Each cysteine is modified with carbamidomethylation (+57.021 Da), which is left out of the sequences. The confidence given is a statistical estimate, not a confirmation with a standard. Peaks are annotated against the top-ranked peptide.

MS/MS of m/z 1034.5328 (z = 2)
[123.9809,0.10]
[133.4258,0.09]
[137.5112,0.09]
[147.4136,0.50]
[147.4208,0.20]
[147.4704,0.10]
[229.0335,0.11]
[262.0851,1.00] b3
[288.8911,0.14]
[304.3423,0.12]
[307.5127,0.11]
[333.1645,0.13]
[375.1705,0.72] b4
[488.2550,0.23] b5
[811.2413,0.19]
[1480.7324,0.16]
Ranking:
  GM(ox)GLINNIFNDEAM(ox)KKLK [low]

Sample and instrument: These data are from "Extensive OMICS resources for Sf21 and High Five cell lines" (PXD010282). The study covers Spodoptera frugiperda and Trichoplusia ni. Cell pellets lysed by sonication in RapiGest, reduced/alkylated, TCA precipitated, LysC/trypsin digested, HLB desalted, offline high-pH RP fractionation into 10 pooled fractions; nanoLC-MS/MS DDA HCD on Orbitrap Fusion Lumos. The sample: strain: High Five; material: cells; extract: tryptic peptides, high pH reversed-phase prefractionated; method: MaxQuant Andromeda peak list, HCD FTMS. The peptides come from proteins digested with trypsin. These are deconvoluted peaks, so an ion of higher charge, the precursor included, can appear at its 1+ m/z.